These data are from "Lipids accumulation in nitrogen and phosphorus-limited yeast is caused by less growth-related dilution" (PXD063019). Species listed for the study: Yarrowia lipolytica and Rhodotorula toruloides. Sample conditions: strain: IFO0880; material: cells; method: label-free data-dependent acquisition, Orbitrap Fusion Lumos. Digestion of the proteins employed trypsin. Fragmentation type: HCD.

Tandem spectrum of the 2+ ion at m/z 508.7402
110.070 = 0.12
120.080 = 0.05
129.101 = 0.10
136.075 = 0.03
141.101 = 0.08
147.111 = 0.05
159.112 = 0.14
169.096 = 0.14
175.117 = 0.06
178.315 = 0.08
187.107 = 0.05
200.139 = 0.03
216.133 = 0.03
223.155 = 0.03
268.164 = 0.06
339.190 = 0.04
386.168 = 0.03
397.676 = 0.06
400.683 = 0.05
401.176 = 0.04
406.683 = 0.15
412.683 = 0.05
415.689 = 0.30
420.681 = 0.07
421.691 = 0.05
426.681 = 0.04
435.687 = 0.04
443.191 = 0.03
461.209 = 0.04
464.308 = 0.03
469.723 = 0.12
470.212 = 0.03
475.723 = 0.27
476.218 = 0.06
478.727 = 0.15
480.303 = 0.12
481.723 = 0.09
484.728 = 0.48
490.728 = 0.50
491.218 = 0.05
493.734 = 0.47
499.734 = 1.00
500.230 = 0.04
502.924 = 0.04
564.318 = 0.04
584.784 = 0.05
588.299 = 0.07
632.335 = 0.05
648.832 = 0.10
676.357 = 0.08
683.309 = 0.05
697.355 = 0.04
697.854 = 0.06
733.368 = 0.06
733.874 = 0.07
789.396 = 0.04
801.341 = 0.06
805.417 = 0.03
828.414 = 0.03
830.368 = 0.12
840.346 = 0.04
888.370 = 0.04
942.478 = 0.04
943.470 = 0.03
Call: unknown
Precursor neutral mass: 1015.466 Da